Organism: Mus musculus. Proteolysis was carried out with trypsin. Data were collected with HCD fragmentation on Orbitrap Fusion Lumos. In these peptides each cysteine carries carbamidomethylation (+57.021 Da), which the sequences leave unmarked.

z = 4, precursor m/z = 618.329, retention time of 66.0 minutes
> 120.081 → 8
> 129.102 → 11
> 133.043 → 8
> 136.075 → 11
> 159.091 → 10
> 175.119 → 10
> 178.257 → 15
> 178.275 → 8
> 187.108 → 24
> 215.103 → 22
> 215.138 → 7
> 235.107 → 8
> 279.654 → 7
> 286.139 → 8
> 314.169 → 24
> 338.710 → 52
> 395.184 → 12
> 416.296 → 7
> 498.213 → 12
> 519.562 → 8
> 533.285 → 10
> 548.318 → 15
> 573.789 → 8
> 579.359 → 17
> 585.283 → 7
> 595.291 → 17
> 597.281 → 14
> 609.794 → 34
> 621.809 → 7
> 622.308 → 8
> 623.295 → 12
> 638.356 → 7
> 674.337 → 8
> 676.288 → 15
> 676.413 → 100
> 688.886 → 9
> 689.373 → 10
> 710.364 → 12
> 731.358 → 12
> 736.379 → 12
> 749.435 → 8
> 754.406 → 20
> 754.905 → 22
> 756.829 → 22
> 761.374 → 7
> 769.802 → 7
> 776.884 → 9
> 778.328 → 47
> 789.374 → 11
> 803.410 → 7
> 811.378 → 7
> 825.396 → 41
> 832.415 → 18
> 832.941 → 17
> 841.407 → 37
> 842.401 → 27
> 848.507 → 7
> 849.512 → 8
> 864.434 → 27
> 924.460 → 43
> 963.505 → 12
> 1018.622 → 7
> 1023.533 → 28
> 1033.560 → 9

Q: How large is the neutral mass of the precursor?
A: 2469.287 Da, the result of (m/z minus 1.00728) times 4.

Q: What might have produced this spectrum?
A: WAHLDIAGVMTNKDEIPYLRK [99%]

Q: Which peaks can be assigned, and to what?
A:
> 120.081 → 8 unknown
> 129.102 → 11 y(1)-H2O
> 133.043 → 8 unknown
> 136.075 → 11 Y immonium
> 159.091 → 10 W immonium
> 175.119 → 10 unknown
> 178.257 → 15 unknown
> 178.275 → 8 unknown
> 187.108 → 24 unknown
> 215.103 → 22 unknown
> 215.138 → 7 unknown
> 235.107 → 8 unknown
> 279.654 → 7 unknown
> 286.139 → 8 unknown
> 314.169 → 24 unknown
> 338.710 → 52 y(5) 2+
> 395.184 → 12 b(3)
> 416.296 → 7 y(3)
> 498.213 → 12 unknown
> 519.562 → 8 unknown
> 533.285 → 10 unknown
> 548.318 → 15 unknown
> 573.789 → 8 unknown
> 579.359 → 17 y(4)
> 585.283 → 7 unknown
> 595.291 → 17 unknown
> 597.281 → 14 unknown
> 609.794 → 34 unknown
> 621.809 → 7 unknown
> 622.308 → 8 unknown
> 623.295 → 12 b(5)
> 638.356 → 7 y(10) 2+
> 674.337 → 8 unknown
> 676.288 → 15 unknown
> 676.413 → 100 y(5)
> 688.886 → 9 y(11) 2+
> 689.373 → 10 unknown
> 710.364 → 12 b(13)-H2O 2+
> 731.358 → 12 unknown
> 736.379 → 12 b(6)
> 749.435 → 8 unknown
> 754.406 → 20 y(12) 2+
> 754.905 → 22 y(12) 2+ isotope
> 756.829 → 22 unknown
> 761.374 → 7 unknown
> 769.802 → 7 unknown
> 776.884 → 9 b(14) 2+
> 778.328 → 47 unknown
> 789.374 → 11 unknown
> 803.410 → 7 unknown
> 811.378 → 7 unknown
> 825.396 → 41 unknown
> 832.415 → 18 b(15)-H2O 2+
> 832.941 → 17 unknown
> 841.407 → 37 b(15) 2+
> 842.401 → 27 unknown
> 848.507 → 7 unknown
> 849.512 → 8 unknown
> 864.434 → 27 b(8)
> 924.460 → 43 unknown
> 963.505 → 12 b(9)
> 1018.622 → 7 unknown
> 1023.533 → 28 unknown
> 1033.560 → 9 y(8)
Probable second peptide in the scan: DVVVDLVCYR, charge 2, m/z 619.32; its peaks: 175.12 y(1), 215.10 b(2), 314.17 b(3), 498.21 y(3), 597.28 y(4), 825.40 y(6), 924.46 y(7), 1023.53 y(8)